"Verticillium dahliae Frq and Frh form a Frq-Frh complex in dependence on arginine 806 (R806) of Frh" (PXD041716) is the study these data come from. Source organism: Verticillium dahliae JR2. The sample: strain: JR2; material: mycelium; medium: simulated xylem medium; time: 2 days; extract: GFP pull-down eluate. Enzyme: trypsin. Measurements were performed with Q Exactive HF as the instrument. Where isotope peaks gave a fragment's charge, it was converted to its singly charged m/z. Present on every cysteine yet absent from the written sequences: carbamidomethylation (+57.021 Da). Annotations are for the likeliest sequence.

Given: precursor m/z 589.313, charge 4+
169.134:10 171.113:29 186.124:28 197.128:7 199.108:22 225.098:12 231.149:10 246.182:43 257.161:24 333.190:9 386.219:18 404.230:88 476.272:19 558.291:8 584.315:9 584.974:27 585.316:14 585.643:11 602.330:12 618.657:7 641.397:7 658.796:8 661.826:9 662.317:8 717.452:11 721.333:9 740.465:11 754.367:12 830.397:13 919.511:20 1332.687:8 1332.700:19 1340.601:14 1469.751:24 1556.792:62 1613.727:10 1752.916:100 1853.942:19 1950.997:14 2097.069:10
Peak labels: 246.18 = y2 +VK, 476.27 = y4 +TE, 717.45 = y6 +KI, 919.51 = y8 +SD, 1332.70 = y12, 1469.75 = y13 +H, 1556.79 = y14 +S, 1752.92 = y16 +PV, 584.97 = y16^3, 1853.94 = y17 +T, 618.66 = y17^3, 1951.00 = y18 +P, 257.16 = b3 +AGK, 404.23 = b4 +F, 602.33 = b6 +PT, 661.83 = b13^2, 386.22 = b4-H2O, 584.32 = b6-H2O, 169.13 = int. PV-CO, 171.11 = int. PT-CO, 186.12 = int. GK, 197.13 = int. PV, 199.11 = int. PT, 225.10 = int. SH, 333.19 = int. GKF
Sequence: AGKFPTPVSHADNLSDKITEVK
ID confidence: 99%
Mods: none | Monoisotopic mass: 2353.2278 Da | Explained intensity: 81% | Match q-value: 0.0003 | Protein match: Ribosomal protein (BJF96_g1783, A0A2J8DSQ3) | Neutral mass: 2353.223 Da